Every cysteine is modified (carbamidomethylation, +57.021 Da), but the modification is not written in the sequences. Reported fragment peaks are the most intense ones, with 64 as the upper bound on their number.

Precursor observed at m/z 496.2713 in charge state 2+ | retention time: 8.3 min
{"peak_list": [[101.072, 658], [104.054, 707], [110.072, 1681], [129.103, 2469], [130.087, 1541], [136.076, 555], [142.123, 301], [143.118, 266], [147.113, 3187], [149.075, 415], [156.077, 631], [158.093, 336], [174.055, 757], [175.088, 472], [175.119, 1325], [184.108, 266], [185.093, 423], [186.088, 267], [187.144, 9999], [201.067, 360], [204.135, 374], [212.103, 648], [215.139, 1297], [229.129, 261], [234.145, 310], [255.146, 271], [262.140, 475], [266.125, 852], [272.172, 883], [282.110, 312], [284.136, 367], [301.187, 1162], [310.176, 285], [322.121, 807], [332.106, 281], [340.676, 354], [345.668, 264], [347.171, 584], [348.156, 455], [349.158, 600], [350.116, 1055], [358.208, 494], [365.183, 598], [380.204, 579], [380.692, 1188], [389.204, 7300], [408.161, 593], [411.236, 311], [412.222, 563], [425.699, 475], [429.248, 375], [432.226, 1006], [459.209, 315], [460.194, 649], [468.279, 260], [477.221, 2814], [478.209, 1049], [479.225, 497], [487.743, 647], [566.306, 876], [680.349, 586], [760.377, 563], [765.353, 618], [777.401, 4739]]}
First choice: TIPNHQPGK
Estimated probability: 0.99
Close rivals: n/a
Elemental formula: C43H70N14O13; Calculated monoisotopic mass: 990.5247 Da; Mass error: +3.4 ppm; Share of listed intensity explained: 67%; Cleavages seen: 7 of 8; From protein: Ubiquinone biosynthesis O-methyltransferase, mitochondrial (COQ3, Q9NZJ6); Location: 135-143; Observed mass: 990.528 Da
Interpreted peaks:
187.144: a2
389.204: y7++
777.401: y7
147.113: y1
477.221: internal PNHQ
129.103: y1-H2O
110.072: H immonium
130.087: y1-NH3
215.139: b2
380.692: y7-NH3++
301.187: y3
566.306: y5
266.125: internal HQ
101.072: Q immonium
212.103: internal PN
680.349: y6
760.377: y7-NH3
412.222: y4-NH3
429.248: y4
204.135: y2
340.676: y6++
411.236: y4-H2O
184.108: internal PN-CO

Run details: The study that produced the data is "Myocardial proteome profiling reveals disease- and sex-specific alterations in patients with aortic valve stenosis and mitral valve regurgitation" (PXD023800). In terms of species, the sample is from Homo sapiens. Left ventricular myocardial biopsies from patients with aortic valve stenosis, mitral valve regurgitation and healthy donor hearts were profiled by label-free proteomics to find disease- and sex-specific protein changes. Individual samples were measured on an Orbitrap Fusion, and a pooled reference peptide mix from all groups was measured on a Q Exactive HF-X. Sample conditions: run type: pooled QC; method: Q Exactive HF-X, label-free data-dependent acquisition, unfractionated. Cleavage enzyme: trypsin. The peptide ions were fragmented by HCD.